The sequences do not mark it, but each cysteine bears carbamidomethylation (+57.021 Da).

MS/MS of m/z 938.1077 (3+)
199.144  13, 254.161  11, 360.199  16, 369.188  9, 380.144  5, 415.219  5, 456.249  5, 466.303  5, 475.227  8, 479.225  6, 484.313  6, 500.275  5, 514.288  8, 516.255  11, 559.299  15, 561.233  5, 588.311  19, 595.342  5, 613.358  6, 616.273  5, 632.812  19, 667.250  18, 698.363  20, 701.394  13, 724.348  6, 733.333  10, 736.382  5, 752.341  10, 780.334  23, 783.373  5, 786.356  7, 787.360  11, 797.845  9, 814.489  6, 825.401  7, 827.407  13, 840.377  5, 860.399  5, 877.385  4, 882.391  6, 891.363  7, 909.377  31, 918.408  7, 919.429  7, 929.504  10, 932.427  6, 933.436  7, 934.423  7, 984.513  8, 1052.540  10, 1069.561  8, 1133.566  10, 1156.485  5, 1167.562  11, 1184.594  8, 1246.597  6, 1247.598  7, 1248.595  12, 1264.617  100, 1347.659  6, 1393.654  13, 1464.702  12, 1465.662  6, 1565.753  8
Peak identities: 360.199 y3 +GQR; 475.227 y4 +D; 588.311 y5 +L; 701.394 y6 +I; 929.504 y8 +DL; 1133.566 y10 +GM(ox); 1248.595 y11 +D; 1347.659 y12 +V; 1167.562 y21++; 380.144 b3 +YDT; 616.273 b5 +VH; 1465.662 b13; 733.333 b13++; 840.377 b15++ +VD; 456.249 y8-H2O++; 1069.561 y10-CH4SO; 1184.594 y11-CH4SO; 783.373 b7-H2O; 932.427 precursor-NH3+++
Proposed sequence: YDTVHGKYDGTVEVDGM(ox)DLILDGQR 99%
Modifications: oxidation on M17
Elemental formula: C120H186N32O44S
Precursor error: -0.3 ppm
Matched intensity: 25%
Bonds covered: 11 of 24
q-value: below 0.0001
Species: Ectocarpus siliculosus
Measured neutral mass: 2811.301 Da
Residues whose order the peaks leave open: Y1-T3, G6-E13, G16-M17, D18-L19, G23-R25

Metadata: The sample was obtained from Ectocarpus siliculosus. The sample: strain: Ec32; material: histones from isolated nuclei; extract: acid-extracted histones, SDS-PAGE gel band, protease digest. The protein sample was treated with trypsin for digestion. These are HCD spectra acquired on Q Exactive HF-X.